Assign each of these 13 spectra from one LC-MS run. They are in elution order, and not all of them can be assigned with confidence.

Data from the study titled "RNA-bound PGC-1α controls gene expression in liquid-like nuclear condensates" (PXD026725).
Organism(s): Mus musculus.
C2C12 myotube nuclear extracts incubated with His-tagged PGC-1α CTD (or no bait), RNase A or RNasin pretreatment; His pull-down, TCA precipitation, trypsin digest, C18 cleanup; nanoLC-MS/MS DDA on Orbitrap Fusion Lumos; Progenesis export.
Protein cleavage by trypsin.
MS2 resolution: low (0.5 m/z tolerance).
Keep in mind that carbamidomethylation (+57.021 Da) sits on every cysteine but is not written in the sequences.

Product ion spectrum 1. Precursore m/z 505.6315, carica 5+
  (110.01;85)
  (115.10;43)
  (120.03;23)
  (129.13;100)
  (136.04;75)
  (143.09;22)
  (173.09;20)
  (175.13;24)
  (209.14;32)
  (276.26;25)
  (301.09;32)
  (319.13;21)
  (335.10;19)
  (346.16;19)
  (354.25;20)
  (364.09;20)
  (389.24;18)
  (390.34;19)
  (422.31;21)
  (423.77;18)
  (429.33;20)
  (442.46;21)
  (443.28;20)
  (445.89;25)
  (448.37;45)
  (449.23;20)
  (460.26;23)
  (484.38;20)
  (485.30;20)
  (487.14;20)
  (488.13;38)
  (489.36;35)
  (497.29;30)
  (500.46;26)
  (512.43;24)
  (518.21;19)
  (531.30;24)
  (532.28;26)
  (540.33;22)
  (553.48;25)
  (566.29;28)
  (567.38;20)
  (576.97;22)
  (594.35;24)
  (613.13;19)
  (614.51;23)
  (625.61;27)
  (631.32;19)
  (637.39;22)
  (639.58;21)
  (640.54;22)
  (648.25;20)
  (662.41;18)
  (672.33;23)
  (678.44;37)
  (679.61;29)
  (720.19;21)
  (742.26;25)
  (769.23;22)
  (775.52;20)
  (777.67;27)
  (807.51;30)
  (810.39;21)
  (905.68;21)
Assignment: AAAHHYGAQCDKTNKEFM(+15.99)LCR
Confidence: very high
Close rivals: nothing close
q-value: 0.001
Measured neutral mass: 2523.121 Da
Order taken from the database: A3-H5, Y6-A8, Q9-N14, K15-E16, F17-L19
Identified fragments:
Imm-H	110.01
a2+	115.10
Imm-F	120.03
Imm-Y	136.04
b2+	143.09
y1+	175.13
y2+	335.10
b8++	390.34
y3+ or y10+++	448.37
b5+	488.13
y7++	500.46
y5+	742.26

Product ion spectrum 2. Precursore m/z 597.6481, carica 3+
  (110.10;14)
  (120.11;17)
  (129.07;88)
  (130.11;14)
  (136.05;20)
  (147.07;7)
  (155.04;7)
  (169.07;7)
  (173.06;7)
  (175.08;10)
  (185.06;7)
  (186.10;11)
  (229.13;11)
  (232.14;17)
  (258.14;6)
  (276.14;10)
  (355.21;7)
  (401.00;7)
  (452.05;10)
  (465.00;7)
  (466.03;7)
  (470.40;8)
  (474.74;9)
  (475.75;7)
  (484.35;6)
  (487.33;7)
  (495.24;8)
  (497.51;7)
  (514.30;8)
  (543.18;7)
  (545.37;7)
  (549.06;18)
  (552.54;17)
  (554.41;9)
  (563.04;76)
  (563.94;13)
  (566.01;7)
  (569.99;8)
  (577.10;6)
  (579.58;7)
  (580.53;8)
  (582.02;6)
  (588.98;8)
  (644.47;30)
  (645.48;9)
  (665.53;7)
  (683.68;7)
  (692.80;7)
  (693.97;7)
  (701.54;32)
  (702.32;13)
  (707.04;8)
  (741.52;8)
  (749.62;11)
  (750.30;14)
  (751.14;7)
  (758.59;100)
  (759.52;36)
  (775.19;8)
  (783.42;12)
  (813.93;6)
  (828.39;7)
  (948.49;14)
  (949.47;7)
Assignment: FKNNYPVQPSRVEGR
Confidence: very high
Close rivals: nothing close
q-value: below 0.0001
Measured neutral mass: 1789.922 Da
Order taken from the database: F1-K2, P9-E13
Identified fragments:
Imm-F	120.11
Imm-Y	136.05
y1+	175.08
y2+	232.14
b2-H2O+	258.14
b2+	276.14
y7++	401.00
y8++	465.00
y9++	514.30
y10++	563.04
y11++	644.47
y12++	701.54
b12-H2O++	707.04
y13++	758.59
y7-NH3+	783.42

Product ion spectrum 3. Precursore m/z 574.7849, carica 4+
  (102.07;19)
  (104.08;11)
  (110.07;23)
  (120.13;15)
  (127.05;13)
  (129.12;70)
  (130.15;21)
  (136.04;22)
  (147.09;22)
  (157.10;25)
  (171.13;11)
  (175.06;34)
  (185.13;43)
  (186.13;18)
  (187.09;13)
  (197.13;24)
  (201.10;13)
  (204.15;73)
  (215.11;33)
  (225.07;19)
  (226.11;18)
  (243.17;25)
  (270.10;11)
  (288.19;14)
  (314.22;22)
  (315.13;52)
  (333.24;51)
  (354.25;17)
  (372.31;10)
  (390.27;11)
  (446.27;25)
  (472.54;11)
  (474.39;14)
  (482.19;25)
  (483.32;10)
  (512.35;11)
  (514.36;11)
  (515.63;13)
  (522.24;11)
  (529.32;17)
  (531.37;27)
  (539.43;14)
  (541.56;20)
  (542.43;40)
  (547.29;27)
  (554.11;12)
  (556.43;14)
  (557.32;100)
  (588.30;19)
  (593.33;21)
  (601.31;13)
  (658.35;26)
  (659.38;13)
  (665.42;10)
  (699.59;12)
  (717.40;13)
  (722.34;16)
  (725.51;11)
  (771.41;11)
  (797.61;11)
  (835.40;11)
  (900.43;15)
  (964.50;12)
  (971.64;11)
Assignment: EILGTCKM(+15.99)LGQMTDQVADLR with an M+1 precursor
Confidence: moderate
Close rivals: nothing close
Measured neutral mass: 2295.110 Da (M+1 peak)
Identified fragments:
a1+	102.07
Imm-M	104.08
y1-H2O+	157.10
y1+	175.06
a2+	215.11
b2-H2O+	225.07
b2+	243.17
y2+	288.19
y4+	474.39
b5+	514.36
y14+++	541.56
y8-NH3+	900.43

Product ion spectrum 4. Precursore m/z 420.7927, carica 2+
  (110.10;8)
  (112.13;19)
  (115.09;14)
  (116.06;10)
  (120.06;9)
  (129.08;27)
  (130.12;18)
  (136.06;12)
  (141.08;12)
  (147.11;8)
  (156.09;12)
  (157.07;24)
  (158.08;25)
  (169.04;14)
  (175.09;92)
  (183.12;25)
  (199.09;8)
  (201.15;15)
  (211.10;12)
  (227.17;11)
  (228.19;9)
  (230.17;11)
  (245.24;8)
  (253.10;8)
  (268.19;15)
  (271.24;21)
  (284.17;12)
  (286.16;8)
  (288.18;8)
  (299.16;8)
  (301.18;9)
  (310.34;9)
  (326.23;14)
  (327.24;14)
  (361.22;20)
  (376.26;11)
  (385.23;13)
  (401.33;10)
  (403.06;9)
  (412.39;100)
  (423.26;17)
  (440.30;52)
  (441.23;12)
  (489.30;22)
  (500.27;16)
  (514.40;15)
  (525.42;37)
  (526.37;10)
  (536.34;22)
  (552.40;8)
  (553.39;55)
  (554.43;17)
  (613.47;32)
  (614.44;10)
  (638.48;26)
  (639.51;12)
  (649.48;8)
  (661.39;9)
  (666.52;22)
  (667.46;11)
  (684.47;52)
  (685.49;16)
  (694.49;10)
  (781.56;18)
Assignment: RAVIILR
Confidence: very high
Close rivals: nothing close
Measured neutral mass: 839.571 Da
Order taken from the database: none
Identified fragments:
a1+	129.08
y1-H2O+	157.07
y1-NH3+	158.08
y1+	175.09
b2-NH3+	211.10
b2+	228.19
y2+	288.18
a3+	299.16
b3+	327.24
y3+	401.33
b4-NH3+	423.26
b4+	440.30
b4+ 13C	441.23
y4+	514.40
b5-NH3+	536.34
b5+	553.39
b5+ 13C	554.43
y5+	613.47
y5+ 13C	614.44
b6-NH3+	649.48
b6+	666.52
y6+	684.47
y6+ 13C	685.49

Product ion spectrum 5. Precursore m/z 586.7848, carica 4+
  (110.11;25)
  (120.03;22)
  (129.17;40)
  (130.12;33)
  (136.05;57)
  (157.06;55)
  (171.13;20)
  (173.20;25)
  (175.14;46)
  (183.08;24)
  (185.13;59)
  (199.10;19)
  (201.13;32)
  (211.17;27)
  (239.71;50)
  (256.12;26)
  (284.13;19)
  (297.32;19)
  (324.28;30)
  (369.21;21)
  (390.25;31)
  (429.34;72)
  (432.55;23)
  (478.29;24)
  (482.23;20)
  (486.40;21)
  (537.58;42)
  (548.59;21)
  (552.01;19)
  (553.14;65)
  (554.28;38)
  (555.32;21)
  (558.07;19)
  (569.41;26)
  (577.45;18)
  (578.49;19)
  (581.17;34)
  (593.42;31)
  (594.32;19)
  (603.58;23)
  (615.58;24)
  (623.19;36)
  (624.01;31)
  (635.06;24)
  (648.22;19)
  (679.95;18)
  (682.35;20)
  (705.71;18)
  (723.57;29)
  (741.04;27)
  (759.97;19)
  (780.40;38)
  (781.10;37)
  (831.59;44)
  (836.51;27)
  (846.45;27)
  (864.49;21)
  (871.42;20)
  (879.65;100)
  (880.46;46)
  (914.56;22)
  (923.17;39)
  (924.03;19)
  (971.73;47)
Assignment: LSTTPSPTNSLHEDGVDDFRR
Confidence: very high
Close rivals: nothing close
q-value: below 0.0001
Measured neutral mass: 2343.110 Da
Order taken from the database: L1-S2, P7-T8, H12-D14, G15-D17, F19-R20
Identified fragments:
Imm-H	110.11
Imm-F	120.03
y1-H2O+	157.06
a2+	173.20
y1+	175.14
b2-H2O+	183.08
b2+	201.13
y3++	239.71
b3-H2O+	284.13
y4++	297.32
y3+	478.29
b5-H2O+	482.23
y4+	593.42
y10++	623.19
y17+++	648.22
y11++	679.95
y12++	723.57
b14++	741.04
y13++	780.40
y7-H2O+	846.45
y7+	864.49
y15++	879.65
y16++	923.17
y17++	971.73

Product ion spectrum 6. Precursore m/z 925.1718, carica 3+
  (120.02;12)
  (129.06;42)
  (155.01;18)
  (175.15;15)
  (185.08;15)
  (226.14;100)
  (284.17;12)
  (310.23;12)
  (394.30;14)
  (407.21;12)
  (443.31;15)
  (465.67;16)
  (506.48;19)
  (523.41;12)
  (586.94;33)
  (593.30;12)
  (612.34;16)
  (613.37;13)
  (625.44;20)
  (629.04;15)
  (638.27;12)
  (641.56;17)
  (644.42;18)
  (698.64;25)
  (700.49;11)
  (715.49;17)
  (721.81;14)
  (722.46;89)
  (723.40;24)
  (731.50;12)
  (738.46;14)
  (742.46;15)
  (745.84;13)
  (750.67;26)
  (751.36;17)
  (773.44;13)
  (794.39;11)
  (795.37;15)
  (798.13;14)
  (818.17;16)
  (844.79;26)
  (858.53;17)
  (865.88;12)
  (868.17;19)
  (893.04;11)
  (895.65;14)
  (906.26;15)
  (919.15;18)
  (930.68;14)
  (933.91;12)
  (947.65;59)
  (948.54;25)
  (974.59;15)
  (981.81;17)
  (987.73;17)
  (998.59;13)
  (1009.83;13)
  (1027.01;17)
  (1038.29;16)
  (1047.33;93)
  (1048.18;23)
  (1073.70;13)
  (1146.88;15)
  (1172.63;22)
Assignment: EASPAPKPPVLVSPSGSPQPKPGPPQAR
Confidence: high
Close rivals: nothing close
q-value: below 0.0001
Measured neutral mass: 2772.494 Da
Order taken from the database: E1-K7, P9-V10, L11-V12, P14-S17, P18-Q19, P20-K21, G23-A27
Identified fragments:
y1+	175.15
y11++	586.94
y6+	625.44
y21+++	698.64
y7+	722.46
y7+ 13C	723.40
y15++	751.36
y16++	794.39
b9-NH3+ or y26+++	858.53
y9-NH3+	930.68
y9+	947.65
y9+ 13C	948.54
b10+	974.59
y20++	998.59
b21++	1027.01
y21++	1047.33
y11+	1172.63

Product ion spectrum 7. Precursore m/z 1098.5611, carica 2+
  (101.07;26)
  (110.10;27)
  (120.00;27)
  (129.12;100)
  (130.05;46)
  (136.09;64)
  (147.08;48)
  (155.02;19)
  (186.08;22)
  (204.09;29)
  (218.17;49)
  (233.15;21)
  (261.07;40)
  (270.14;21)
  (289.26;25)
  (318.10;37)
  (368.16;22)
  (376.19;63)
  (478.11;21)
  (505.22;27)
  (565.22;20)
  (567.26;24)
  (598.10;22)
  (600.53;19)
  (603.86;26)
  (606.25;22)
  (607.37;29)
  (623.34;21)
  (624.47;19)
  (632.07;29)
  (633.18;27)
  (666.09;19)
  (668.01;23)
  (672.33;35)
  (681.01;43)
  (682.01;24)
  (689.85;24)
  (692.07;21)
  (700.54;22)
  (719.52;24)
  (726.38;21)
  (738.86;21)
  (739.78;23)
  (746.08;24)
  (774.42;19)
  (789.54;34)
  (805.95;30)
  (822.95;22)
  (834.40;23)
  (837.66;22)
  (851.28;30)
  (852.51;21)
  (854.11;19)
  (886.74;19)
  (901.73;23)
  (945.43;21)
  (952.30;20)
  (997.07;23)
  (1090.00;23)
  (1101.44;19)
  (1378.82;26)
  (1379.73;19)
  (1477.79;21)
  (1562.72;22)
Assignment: LFQTESSQRETAVLTESAAK
Confidence: very high
Close rivals: nothing close
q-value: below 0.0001
Measured neutral mass: 2195.108 Da
Order taken from the database: L1-F2, Q3-T4, S7-E10, T11-A12
Identified fragments:
Imm-F	120.00
y1-H2O+	129.12
y1+	147.08
y2+	218.17
a2+	233.15
b2+	261.07
y3+	289.26
y4+	376.19
y5+	505.22
b10++	603.86
y6+	606.25
b12++	689.85
y14++	746.08
y15++	789.54
y16++	854.11
b13+	1477.79

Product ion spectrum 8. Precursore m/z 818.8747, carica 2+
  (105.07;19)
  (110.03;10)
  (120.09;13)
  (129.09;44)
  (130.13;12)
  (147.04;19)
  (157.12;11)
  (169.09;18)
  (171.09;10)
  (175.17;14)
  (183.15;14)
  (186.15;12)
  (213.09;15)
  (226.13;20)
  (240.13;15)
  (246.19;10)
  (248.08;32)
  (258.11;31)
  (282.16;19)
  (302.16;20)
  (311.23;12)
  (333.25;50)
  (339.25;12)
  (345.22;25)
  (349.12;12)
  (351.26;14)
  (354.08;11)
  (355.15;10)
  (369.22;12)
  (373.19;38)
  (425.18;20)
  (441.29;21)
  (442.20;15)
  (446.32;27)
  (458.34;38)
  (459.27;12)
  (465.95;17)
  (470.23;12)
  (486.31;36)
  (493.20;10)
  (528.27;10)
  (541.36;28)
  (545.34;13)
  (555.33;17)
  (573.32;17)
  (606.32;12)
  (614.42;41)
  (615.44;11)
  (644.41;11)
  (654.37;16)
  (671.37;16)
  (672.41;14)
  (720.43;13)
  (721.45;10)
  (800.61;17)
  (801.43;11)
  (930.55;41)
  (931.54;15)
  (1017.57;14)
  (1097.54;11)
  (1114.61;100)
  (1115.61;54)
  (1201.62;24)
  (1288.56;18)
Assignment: SCTSSPSPLNLCSAR
Confidence: very high
Close rivals: nothing close
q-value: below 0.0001
Measured neutral mass: 1635.735 Da
Order taken from the database: S1-C2, P8-L9
Identified fragments:
y1-H2O+	157.12
y1+	175.17
y2+	246.19
b2+	248.08
y3+	333.25
b3+	349.12
y8++	465.95
y4+	493.20
y5+	606.32
y6+	720.43
y8+	930.55
y8+ 13C	931.54
y9+	1017.57
y10-NH3+	1097.54
y10+	1114.61
y10+ 13C	1115.61
y11+	1201.62
y12+	1288.56

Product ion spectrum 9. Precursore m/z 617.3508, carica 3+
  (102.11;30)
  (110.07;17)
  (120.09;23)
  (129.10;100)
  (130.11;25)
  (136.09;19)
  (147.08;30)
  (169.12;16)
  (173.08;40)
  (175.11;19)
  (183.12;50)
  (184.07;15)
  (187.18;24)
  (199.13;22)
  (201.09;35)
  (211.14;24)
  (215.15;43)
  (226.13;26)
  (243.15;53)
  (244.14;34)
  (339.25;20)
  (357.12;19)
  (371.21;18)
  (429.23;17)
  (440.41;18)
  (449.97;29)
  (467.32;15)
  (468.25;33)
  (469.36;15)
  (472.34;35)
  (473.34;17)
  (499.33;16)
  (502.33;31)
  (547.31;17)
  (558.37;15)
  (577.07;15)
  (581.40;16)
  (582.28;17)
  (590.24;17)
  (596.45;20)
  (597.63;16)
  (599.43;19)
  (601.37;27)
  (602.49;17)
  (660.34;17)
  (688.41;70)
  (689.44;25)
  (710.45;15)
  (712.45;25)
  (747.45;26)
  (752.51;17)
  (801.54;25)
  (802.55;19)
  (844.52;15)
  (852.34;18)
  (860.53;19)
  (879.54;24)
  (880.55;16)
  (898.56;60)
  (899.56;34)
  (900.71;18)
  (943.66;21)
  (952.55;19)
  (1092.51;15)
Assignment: IENKPLQEPLSVNQIK
Confidence: very high
Close rivals: nothing close
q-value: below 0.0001
Measured neutral mass: 1849.031 Da
Order taken from the database: I1-E2, K4-E8, N13-I15
Identified fragments:
y1-H2O+	129.10
y1+	147.08
a2+	215.15
b2+	243.15
b3-H2O+ or b6-H2O++	339.25
b3+	357.12
y3-NH3+	371.21
y8++	449.97
b4-H2O+	467.32
y4+	502.33
b5+ or b10++	582.28
y5+	601.37
y6+	688.41
y6+ 13C	689.44
y13++	747.45
y7+	801.54
b15++	852.34
y8+	898.56
y8+ 13C	899.56
b8+	952.55

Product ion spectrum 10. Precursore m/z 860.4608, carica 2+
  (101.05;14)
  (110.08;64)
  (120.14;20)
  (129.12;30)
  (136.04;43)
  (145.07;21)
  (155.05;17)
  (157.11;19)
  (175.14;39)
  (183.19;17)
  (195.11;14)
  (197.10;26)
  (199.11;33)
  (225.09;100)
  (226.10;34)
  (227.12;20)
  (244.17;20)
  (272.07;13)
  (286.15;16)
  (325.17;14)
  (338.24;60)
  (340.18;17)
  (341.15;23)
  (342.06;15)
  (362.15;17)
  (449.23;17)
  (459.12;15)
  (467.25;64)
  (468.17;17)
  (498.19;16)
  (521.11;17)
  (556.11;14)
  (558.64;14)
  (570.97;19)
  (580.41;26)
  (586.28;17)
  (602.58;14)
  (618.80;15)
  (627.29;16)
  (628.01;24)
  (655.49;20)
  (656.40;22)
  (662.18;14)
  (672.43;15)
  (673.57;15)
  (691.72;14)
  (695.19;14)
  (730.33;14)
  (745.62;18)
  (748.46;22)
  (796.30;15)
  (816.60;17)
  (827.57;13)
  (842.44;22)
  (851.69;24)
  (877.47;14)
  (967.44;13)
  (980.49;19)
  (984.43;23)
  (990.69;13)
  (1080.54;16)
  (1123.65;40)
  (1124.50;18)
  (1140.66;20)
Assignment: SHLELPLEENLNRR
Confidence: very high
Close rivals: nothing close
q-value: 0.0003
Measured neutral mass: 1718.907 Da
Order taken from the database: S1-H2, P6-E9, N10-R13
Identified fragments:
Imm-H	110.08
y1-H2O+	157.11
y1+	175.14
a2+	197.10
b2+	225.09
b3+	338.24
b4-H2O+	449.23
b4+	467.25
b4+ 13C	468.17
y9++	570.97
b5+	580.41
y5+	672.43
y12++	748.46
precursor-H2O++	851.69
y9-NH3+	1123.65
y9-NH3+ 13C	1124.50
y9+	1140.66

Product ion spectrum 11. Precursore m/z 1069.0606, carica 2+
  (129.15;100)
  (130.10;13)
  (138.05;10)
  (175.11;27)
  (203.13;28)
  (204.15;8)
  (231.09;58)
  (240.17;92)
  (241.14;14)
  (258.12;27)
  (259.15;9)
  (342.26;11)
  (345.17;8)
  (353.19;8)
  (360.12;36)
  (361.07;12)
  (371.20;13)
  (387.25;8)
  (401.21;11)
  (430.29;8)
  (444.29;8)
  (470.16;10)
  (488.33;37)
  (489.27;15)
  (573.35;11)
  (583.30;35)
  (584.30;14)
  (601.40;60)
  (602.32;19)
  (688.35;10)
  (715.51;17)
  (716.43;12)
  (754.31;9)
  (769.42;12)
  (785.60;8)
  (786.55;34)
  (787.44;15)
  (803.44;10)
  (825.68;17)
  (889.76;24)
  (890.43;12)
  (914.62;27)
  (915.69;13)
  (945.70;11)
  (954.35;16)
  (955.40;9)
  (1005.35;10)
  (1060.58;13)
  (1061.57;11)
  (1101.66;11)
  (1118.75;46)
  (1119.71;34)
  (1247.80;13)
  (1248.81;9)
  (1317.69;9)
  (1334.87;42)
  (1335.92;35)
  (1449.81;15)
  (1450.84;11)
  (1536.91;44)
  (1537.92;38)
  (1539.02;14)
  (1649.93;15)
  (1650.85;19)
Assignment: TEEKISDSEGFKANLSLLR
Confidence: very high
Close rivals: nothing close
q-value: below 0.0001
Measured neutral mass: 2136.107 Da
Order taken from the database: T1-E2, G10-F11, N14-S16
Identified fragments:
y1+	175.11
a2+	203.13
b2+	231.09
b3-H2O+	342.26
b3+	360.12
b3+ 13C	361.07
y3+	401.21
b4+ or y4+	488.33
a5+	573.35
b5-H2O+	583.30
b5+ or y5+	601.40
b6+	688.35
y6+	715.51
y7+	786.55
y7+ 13C	787.44
b7+	803.44
y15++ or b15++	825.68
y16++	889.76
b8+	890.43
y8+	914.62
y8+ 13C	915.69
y17++	954.35
y10-NH3+	1101.66
y10+	1118.75
y10+ 13C	1119.71
y11+	1247.80
y11+ 13C	1248.81
y12-NH3+	1317.69
y12+	1334.87
y12+ 13C	1335.92
y13+	1449.81
y13+ 13C	1450.84
y14+	1536.91
y14+ 13C	1537.92
y15+	1649.93
y15+ 13C	1650.85

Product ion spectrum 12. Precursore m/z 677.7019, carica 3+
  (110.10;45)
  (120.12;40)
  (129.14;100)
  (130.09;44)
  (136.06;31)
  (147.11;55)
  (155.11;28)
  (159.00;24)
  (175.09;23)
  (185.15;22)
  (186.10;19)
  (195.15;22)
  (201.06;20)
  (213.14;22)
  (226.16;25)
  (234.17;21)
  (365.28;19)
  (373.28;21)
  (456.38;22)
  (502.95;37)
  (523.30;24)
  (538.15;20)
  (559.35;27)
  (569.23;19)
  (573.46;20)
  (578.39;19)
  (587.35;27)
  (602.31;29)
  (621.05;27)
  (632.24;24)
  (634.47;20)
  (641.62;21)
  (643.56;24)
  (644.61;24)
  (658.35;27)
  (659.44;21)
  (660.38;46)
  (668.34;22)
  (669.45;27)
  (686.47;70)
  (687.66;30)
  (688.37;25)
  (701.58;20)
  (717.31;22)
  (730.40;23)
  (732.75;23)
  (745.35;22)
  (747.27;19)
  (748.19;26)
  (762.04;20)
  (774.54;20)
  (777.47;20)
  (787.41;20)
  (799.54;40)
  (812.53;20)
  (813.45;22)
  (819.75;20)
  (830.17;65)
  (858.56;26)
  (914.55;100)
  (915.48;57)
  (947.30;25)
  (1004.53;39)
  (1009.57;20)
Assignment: TRDITVLDLGCGKGGDLLK
Confidence: very high
Close rivals: nothing close
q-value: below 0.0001
Measured neutral mass: 2030.084 Da
Order taken from the database: T1-T5, G10-C11, G14-L18
Identified fragments:
y1-H2O+	129.14
y1+	147.11
y3+ or b3+	373.28
y10++	502.95
y11++ or a5+	559.35
b5+	587.35
y6+	602.31
b6+	686.47
b6+ 13C	687.66
y7+	730.40
y8+	787.41
b7+	799.54
y16++ or b16++	830.17
b8+	914.55
b8+ 13C	915.48
y10+	1004.53
b9-H2O+	1009.57

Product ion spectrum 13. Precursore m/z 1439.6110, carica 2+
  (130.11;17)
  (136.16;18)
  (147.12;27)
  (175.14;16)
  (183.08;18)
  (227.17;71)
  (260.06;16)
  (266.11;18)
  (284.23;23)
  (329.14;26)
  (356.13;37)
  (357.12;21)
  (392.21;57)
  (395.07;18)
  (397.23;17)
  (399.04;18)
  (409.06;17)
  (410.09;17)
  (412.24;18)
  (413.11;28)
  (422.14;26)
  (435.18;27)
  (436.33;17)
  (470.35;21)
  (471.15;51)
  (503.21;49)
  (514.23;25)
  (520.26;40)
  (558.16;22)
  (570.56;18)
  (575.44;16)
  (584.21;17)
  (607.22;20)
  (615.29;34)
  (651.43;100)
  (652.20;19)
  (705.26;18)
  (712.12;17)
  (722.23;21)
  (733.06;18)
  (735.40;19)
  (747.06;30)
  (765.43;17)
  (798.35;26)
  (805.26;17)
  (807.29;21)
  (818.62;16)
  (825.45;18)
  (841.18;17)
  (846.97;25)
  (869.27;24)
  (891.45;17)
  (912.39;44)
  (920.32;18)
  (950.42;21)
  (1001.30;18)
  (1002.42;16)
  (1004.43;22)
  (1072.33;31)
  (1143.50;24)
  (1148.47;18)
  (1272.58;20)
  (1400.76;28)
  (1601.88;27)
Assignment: GTGGDSGPEEDYLSLGAEACNFMQSSAK
Confidence: high
Close rivals: nothing close
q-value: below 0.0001
Measured neutral mass: 2877.207 Da
Order taken from the database: G1-A17, S25-A27
Identified fragments:
y1-NH3+	130.11
Imm-Y	136.16
y1+	147.12
y4+	392.21
y5-NH3+	503.21
b7-H2O+	514.23
y5+	520.26
y6+	651.43
y7+	798.35
b10-H2O+	869.27
y8+	912.39
y9+	1072.33
y10+	1143.50
y11+	1272.58